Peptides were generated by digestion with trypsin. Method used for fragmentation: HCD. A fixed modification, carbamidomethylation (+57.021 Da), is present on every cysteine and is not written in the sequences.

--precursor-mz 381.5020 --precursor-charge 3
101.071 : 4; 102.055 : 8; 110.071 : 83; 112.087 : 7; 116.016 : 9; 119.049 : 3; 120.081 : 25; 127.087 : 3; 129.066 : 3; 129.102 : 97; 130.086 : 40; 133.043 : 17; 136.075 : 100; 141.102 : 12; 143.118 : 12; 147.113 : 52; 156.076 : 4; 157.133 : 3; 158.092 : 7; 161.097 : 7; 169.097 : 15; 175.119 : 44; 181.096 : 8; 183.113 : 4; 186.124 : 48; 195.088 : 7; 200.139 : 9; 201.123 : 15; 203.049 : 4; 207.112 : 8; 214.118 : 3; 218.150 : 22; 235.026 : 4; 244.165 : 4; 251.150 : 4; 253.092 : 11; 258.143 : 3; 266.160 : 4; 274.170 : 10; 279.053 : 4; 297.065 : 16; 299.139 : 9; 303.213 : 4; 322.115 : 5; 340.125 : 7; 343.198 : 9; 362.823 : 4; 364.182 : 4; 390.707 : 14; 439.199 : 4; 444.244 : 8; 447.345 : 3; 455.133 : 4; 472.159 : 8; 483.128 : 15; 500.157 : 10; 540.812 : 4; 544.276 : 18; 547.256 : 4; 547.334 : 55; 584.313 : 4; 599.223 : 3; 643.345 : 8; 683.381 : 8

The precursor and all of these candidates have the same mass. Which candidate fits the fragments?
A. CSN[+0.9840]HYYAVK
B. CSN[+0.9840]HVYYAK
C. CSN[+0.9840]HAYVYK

B, CSN[+0.9840]HVYYAK.

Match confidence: 99%
Marked peaks: 147.11 (y1+), 218.15 (y2+), 544.28 (y4+), 643.35 (y5+), 390.71 (y6++), 500.16 (b4+), 599.22 (b5+), 129.10 (y1-H2O+), 130.09 (y1-NH3+), 200.14 (y2-H2O+), 201.12 (y2-NH3+), 364.18 (y3-NH3+), 483.13 (b4-NH3+), 133.04 (a1+), 472.16 (a4+), 253.09 (internal-N[+0.9840]H), 322.12 (internal-SN[+0.9840]H-H2O), 340.13 (internal-SN[+0.9840]H), 110.07 (imm(H)), 136.08 (imm(Y))